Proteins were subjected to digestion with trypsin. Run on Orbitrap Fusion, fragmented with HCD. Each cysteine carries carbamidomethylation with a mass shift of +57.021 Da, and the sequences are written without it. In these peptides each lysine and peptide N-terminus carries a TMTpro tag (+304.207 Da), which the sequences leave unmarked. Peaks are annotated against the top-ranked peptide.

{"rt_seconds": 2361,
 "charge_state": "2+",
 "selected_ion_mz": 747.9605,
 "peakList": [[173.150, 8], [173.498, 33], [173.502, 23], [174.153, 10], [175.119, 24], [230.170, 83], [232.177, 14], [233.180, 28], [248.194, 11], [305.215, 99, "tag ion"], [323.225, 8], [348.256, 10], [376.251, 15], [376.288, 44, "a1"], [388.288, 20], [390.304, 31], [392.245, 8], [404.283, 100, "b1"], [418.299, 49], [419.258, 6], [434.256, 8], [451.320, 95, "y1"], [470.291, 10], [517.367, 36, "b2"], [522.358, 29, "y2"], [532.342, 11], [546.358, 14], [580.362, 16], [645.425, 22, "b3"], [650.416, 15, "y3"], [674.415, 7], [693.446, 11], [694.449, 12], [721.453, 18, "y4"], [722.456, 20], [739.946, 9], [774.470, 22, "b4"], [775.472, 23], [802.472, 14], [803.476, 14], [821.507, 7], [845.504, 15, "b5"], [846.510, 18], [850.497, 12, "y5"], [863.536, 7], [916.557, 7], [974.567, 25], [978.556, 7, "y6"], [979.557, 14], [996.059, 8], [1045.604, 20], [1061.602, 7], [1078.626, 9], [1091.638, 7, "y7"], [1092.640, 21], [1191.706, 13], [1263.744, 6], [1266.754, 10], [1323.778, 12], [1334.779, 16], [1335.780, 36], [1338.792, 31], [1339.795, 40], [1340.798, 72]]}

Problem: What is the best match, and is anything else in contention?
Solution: VLQEAQAK
Certainty: very high, 99%
Other possibilities: -

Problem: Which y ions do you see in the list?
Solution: y1, y2, y3, y4, y5, y6 and y7.

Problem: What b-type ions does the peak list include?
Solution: b1, b2, b3, b4 and b5.

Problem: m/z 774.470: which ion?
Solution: Peak at m/z 774.470, assigned b4: the first 4 residues (VLQE), charge 1+.

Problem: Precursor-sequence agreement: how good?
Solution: The deviation from the calculated m/z of 747.9604 is +0.1 ppm.